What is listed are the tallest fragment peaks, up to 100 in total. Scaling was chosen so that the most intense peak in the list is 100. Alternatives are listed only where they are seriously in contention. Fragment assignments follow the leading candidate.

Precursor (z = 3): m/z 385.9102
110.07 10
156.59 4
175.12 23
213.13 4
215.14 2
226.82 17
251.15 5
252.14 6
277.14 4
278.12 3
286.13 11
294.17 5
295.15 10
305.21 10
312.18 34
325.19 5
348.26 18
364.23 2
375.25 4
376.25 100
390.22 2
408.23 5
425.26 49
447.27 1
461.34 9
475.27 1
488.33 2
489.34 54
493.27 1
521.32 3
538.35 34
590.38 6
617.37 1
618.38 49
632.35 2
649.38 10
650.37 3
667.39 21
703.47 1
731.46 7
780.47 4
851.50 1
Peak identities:
imm. H 110.07
y2++ 156.59
y1+ 175.12
y3++ 213.13
int(LH) 251.15
y2-H2O+ 294.17
y2-NH3+ 295.15
intact tag 305.21
y2+ 312.18
y5-H2O++ 325.19
a1+ 348.26
int(LLH) 364.23
b1+ 376.25
y3-NH3+ 408.23
y3+ 425.26
a2+ 461.34
b2+ 489.34
int(ELLH) 493.27
y4-NH3+ 521.32
y4+ 538.35
a3+ 590.38
b3+ 618.38
y5-H2O+ 649.38
y5+ 667.39
a4+ 703.47
b4+ 731.46
y6+ 780.47
Suggested sequence: [TMTpro]-AIELLHR
Confidence: 99%
Modifications: a TMTpro tag on the N-terminus; Formula: C46[13C]7H91N13[15N]2O13; Calculated mass: 1154.7096 Da; Explained intensity: 89%; Backbone bonds with an ion: 6 of 6; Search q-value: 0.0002; Observed mass: 1154.709 Da

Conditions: Digested with trypsin. The instrument in this experiment was Orbitrap Fusion Lumos.